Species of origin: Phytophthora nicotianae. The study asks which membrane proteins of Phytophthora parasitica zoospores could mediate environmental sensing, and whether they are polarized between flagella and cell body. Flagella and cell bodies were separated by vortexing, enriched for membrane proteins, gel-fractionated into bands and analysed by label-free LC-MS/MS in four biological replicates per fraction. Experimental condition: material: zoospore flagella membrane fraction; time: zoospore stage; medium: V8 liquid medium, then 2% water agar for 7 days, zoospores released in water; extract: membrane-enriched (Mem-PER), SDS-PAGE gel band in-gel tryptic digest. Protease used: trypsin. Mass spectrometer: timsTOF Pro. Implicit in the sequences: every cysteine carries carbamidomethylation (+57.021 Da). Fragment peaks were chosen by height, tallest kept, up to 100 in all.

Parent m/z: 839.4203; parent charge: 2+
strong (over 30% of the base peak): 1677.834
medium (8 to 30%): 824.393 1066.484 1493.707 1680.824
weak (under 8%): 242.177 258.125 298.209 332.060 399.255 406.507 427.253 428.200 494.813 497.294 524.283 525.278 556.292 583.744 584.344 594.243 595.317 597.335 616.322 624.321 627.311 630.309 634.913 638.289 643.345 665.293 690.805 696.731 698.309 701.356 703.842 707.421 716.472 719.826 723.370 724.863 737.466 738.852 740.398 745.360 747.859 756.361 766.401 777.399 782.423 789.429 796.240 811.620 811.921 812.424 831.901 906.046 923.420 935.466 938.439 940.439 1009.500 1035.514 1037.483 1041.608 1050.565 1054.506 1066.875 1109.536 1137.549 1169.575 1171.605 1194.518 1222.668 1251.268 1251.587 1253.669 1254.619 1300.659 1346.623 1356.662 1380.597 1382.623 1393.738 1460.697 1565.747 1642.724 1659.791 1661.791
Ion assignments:
298.209,b3
427.253,b4
595.317,b6-NH3
624.321,y5
690.805,y12^2
723.370,b7-NH3
738.852,y13-NH3^2
740.398,b7
824.393,y7
938.439,y8
1037.483,b10-NH3
1054.506,b10
1066.484,y9
1137.549,y10
1251.587,y11
1300.659,b12
1380.597,y12
1460.697,b13
1493.707,y13
1677.834,precursor
Assignment: LALENAQNAEFVCAK (99%)
Modified residues: only the fixed ones; Precursor mass error: +4.1 ppm; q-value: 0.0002; Observed mass: 1676.826 Da